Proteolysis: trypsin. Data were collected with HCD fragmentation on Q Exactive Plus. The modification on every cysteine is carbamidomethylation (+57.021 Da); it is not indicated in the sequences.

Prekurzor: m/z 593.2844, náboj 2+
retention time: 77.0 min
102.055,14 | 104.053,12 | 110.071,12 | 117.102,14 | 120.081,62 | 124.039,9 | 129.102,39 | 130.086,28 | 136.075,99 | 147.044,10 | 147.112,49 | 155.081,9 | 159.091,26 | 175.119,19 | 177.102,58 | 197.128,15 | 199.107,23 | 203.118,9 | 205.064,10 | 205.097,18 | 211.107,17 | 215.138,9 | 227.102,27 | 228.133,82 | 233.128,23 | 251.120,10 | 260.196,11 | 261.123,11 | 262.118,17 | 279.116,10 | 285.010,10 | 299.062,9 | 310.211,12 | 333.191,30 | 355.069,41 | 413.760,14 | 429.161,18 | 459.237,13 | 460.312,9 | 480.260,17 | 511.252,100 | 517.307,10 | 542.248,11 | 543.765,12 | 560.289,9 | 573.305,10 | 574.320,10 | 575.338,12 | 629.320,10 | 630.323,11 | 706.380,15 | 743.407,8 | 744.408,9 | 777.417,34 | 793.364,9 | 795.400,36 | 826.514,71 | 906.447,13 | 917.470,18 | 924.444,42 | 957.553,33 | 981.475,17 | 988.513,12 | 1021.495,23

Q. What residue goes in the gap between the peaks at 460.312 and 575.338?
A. The residue mass of aspartate (D) is 115.027, which matches the gap of 115.026.

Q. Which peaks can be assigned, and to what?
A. imm(M) = 104.053; imm(F) = 120.081; y1-H2O = 129.102; y1-NH3 = 130.086; y1 = 147.112; a2 = 177.102; b2 = 205.097; y2 = 260.196; b3 = 262.118; y4 = 460.312; y5 = 575.338; y6 = 706.380; y7 = 777.417; y8-H2O = 906.447; y9-CH4SO = 917.470; y8 = 924.444; y9 = 981.475

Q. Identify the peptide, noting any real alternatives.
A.
#1 GFGM[Oxidation]AMDSLIK, probability 0.99

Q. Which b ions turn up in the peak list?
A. b2 and b3.